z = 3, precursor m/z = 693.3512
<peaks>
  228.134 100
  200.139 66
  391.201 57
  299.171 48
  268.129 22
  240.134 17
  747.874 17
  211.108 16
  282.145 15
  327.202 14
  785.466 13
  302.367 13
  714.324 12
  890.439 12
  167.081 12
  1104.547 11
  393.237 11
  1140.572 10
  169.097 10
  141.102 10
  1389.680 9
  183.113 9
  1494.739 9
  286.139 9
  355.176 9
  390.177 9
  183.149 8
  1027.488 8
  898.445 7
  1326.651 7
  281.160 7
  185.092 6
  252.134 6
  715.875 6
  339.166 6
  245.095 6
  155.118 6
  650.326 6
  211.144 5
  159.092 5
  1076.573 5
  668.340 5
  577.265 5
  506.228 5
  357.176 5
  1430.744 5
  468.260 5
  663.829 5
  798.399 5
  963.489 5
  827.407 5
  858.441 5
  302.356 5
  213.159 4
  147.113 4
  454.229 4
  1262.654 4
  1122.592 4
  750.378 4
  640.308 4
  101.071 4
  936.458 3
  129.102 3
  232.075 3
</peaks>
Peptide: NLAPSTPAWLEAIHADPM(ox)K
How sure: 99%
Molecular formula: C93H144N24O28S
Monoisotopic mass: 2077.0303 Da
Bond coverage: 14 of 18
From protein: Protein translocase subunit SecD (secD, A0A128WSD9)
Protein positions: 103-121
Protein's organism: Legionella pneumophila
Measured neutral mass: 2077.032 Da
Ions assigned: b2 = 228.134, a2 = 200.139, y3 = 391.201, b3 = 299.171, internal-PST-18 = 268.129, y13(2+) = 747.874, b2-17 = 211.108, b3-17 = 282.145, y3-64 = 327.202, y6 = 714.324, y16(2+) = 890.439, internal-PS-18 = 167.081, y10 = 1140.572, internal-AP = 169.097, internal-AP-28 = 141.102, y13 = 1494.739, internal-PST = 286.139, internal-PAW = 355.176, y9 = 1027.488, y8 = 898.445, y11 = 1326.651, b3-18 = 281.160, internal-PS = 185.092, y13-64(2+) = 715.875, internal-PM(ox) = 245.095, y6-64 = 650.326, immonium W = 159.092, y10-64 = 1076.573, internal-PAWLEA = 668.340, y5 = 577.265, y4 = 506.228, internal-APST = 357.176, y13-64 = 1430.744, internal-PAWL = 468.260, y11(2+) = 663.829, y14(2+) = 798.399, y9-64 = 963.489, y7 = 827.407, y16-64(2+) = 858.441, y1 = 147.113, internal-PSTPA = 454.229, y11-64 = 1262.654, internal-PSTPAW = 640.308, y1-18 = 129.102

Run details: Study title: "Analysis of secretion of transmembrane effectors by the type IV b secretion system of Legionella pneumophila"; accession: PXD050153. The sample analysed here came from Legionella pneumophila. The protein sample was treated with trypsin for digestion. The spectra come from Q Exactive, and fragmentation was by HCD.